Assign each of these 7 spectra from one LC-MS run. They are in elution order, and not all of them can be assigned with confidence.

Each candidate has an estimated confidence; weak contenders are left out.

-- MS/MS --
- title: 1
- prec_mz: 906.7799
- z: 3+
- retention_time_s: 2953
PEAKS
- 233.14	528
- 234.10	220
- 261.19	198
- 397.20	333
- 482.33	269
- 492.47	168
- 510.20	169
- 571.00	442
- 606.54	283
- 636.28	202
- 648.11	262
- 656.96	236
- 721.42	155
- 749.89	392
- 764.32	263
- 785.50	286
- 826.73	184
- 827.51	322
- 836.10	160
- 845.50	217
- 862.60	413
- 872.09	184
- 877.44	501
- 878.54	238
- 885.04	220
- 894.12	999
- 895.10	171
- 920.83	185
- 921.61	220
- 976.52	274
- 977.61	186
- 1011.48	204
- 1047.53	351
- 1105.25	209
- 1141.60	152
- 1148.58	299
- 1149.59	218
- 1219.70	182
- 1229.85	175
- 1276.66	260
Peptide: FIEDVRNHEATEGATAVLQC(cam)ELSK at M+1
Confidence in the match: secure, 99%
Mods: carbamidomethylation on C20
Order taken from the database: F1-I2, E3-H8, C20-L22, S23-K24
Peaks accounted for: y2 (234.10), y5 (636.28), y6 (764.32), y7 (877.44), y8 (976.52), y9 (1047.53), y10 (1148.58), y11 (1219.70), y12 (1276.66), b2 (261.19), b8 (1011.48), b9 2+ (571.00), b10 2+ (606.54), b11 2+ (656.96), b12 2+ (721.42), b13 2+ (749.89), b14 2+ (785.50), b15 2+ (836.10), b17 2+ (920.83), b16-H2O 2+ (862.60), a2 (233.14), y7 M+1 (878.54), y10 M+1 (1149.59)

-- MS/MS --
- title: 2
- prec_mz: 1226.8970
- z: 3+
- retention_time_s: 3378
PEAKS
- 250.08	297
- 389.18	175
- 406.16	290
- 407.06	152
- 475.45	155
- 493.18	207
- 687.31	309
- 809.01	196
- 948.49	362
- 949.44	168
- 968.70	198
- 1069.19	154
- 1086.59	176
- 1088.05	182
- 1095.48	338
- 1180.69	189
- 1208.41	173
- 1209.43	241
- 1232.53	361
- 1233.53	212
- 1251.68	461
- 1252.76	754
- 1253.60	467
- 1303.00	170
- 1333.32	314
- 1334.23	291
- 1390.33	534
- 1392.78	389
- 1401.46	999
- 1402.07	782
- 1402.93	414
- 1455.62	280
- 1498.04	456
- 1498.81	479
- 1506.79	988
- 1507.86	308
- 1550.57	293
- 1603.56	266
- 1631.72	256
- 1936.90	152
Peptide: NYQSSSPLPTVGSSYSSPDYSLQHFSSSPESQAR at M+1
Confidence in the match: favoured, 70%
Lower-ranked matches: NYQSSSPLPTVGSSYSSPDYSLQ(deam)HFSSSPESQAR (outside chance, 15%)
Either deamidation, or the instrument picked a heavier isotope.
Peaks accounted for (first sequence): y6 (687.31), y9 (948.49), y10 (1095.48), y11 (1232.53), y17 2+ (968.70), y21 2+ (1180.69), y23 2+ (1252.76), y26 2+ (1401.46), b3 (406.16), b4 (493.18), y13-H2O (1455.62), b3-NH3 (389.18), b19-H2O (1936.90), a2 (250.08), y9 M+1 (949.44), y11 M+1 (1233.53)

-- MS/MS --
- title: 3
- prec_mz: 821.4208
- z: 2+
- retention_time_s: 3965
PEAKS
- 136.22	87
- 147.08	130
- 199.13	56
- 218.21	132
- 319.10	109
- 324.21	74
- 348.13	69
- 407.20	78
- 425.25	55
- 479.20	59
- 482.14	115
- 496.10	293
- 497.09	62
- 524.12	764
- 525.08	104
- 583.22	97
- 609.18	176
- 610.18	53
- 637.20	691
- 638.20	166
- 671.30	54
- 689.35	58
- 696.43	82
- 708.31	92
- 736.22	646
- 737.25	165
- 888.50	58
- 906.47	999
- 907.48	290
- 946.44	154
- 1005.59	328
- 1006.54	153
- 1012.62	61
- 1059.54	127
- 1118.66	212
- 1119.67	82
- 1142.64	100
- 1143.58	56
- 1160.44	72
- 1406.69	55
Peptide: C(cam)N(-nh3)EHLVPILTYTAK
Confidence in the match: favoured, 70%
Peaks accounted for: y1 (147.08), y2 (218.21), y3 (319.10), y4 (482.14), y5 (583.22), y6 (696.43), y8 (906.47), y9 (1005.59), y10 (1118.66), b4 (524.12), b5 (637.20), b6 (736.22), b8 (946.44), b9 (1059.54), b10 (1160.44), y8-H2O (888.50), b10-H2O (1142.64), b12-H2O (1406.69), a4 (496.10), a5 (609.18), a6 (708.31), imm. Y (136.22), b4 M+1 (525.08), b5 M+1 (638.20), b6 M+1 (737.25), y8 M+1 (907.48), y9 M+1 (1006.54), y10 M+1 (1119.67)

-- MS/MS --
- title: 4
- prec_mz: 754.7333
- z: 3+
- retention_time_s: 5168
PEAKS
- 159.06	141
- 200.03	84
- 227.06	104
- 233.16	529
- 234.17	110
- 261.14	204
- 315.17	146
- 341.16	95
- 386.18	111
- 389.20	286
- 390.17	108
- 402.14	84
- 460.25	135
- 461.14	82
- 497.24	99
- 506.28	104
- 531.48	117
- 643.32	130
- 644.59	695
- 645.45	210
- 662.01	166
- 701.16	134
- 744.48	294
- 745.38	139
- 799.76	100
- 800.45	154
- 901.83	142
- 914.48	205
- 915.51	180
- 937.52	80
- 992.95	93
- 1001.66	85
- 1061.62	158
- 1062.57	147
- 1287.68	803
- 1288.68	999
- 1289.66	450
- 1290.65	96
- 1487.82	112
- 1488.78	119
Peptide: FIQAWQSLPEFGITHFIAR at M+1
Confidence in the match: favoured, 70%
Lower-ranked matches: FIQAWQ(deam)SLPEFGITHFIAR (outside chance, 15%)
Either deamidation, or the instrument picked a heavier isotope.
Peaks accounted for (first sequence): y4 (506.28), y5 (643.32), y8 (914.48), y9 (1061.62), y9 2+ (531.48), y11 (1287.68), y11 2+ (644.59), y12 2+ (701.16), y13 (1487.82), y15 2+ (901.83), b2 (261.14), b3 (389.20), b4 (460.25), y3-H2O (341.16), a2 (233.16), y6 or y13 2+ (744.48), imm. W (159.06), b3 M+1 (390.17), y13 M+1 (1488.78)

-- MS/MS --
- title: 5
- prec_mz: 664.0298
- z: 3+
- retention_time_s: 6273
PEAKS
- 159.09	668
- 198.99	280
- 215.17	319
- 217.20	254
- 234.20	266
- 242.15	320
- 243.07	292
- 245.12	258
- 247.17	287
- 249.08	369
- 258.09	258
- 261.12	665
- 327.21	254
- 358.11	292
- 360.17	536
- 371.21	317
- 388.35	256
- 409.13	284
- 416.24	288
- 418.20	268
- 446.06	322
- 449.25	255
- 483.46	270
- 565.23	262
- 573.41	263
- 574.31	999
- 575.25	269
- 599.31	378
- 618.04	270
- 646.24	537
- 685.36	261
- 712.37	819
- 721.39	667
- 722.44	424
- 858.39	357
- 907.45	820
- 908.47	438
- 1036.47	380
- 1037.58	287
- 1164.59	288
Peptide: LQEEVLIQEWFTLVNK at M+1
Confidence in the match: secure, 99%
Mods: none
Order taken from the database: L1-Q2, E4-V5, T12-L13, N15-K16
Peaks accounted for: y2 (261.12), y3 (360.17), y5 (574.31), y6 (721.39), y7 (907.45), y8 (1036.47), y9 (1164.59), b2 (242.15), b3 (371.21), b5 (599.31), b6 (712.37), imm. W (159.09), y5 M+1 (575.25), y7 M+1 (908.47), y8 M+1 (1037.58)

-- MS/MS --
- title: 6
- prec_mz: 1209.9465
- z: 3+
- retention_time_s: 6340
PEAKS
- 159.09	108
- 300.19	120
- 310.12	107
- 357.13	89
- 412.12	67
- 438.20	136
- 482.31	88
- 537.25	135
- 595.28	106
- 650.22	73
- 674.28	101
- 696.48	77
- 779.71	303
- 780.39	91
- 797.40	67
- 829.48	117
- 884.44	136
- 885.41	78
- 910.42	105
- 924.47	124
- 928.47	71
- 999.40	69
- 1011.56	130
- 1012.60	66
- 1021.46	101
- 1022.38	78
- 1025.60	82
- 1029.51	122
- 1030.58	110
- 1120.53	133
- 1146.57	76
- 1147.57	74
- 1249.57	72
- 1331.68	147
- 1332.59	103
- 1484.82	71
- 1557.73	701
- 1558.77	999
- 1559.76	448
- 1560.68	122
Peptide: LGELTVTDVTPNSVGLSWTVPEGQFDSFIVQYK at M+1
Confidence in the match: favoured, 80%
Lower-ranked matches: LGELTVTDVTPN(deam)SVGLSWTVPEGQFDSFIVQYK (outside chance, 5%)
Peaks accounted for (first sequence): y2 (310.12), y3 (438.20), y4 (537.25), y5 (650.22), y6 (797.40), y7 (884.44), y8 (999.40), y9 (1146.57), y11 (1331.68), y13 (1557.73), y13 2+ (779.71), b3 (300.19), b8 (829.48), b9 (928.47), b10 (1029.51), y6-NH3 (780.39), b6-H2O (595.28), b7-H2O (696.48), b9-H2O (910.42), b10-H2O (1011.56), imm. W (159.09), y7 M+1 (885.41), b10-H2O M+1 (1012.60), y11 M+1 (1332.59)

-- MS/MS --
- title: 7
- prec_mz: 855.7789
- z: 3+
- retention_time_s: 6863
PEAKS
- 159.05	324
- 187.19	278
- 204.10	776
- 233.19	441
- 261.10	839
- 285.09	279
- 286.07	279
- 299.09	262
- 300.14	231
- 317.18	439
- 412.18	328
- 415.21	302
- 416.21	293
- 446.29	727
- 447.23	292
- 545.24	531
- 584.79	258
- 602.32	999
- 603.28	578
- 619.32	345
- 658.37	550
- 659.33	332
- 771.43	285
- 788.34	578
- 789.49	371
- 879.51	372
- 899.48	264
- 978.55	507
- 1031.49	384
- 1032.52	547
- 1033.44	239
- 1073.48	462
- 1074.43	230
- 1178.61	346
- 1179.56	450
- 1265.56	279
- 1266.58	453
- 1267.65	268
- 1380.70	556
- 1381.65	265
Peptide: IFVQGIIWDINSFDQWGVELGK at M+1
Confidence in the match: probable, 90%
Mods: none
Order taken from the database: I1-F2, V3-I6, W8-N11, D14-Q15, G17-V18, G21-K22
Peaks accounted for: y2 (204.10), y3 (317.18), y4 (446.29), y6 (602.32), y7 (788.34), y9 (1031.49), y10 (1178.61), y11 (1265.56), b2 (261.10), b6 (658.37), b7 (771.43), y3-H2O (299.09), y8-NH3 (899.48), a2 (233.19), b5 or y5 (545.24), imm. W (159.05), y4 M+1 (447.23), y7 M+1 (789.49)

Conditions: Source organism: Homo sapiens. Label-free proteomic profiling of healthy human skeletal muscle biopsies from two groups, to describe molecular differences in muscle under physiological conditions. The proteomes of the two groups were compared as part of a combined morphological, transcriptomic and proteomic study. Sample conditions: material: skeletal muscle biopsy; clinical group: healthy (no neuromuscular disorder); extract: whole tissue protein lysate, tryptic digest. Proteolysis was carried out with trypsin. Mass spectrometer: Orbitrap Fusion Lumos. Fragmentation method: HCD. Fragments were measured at unit resolution, so match them within 0.5 m/z.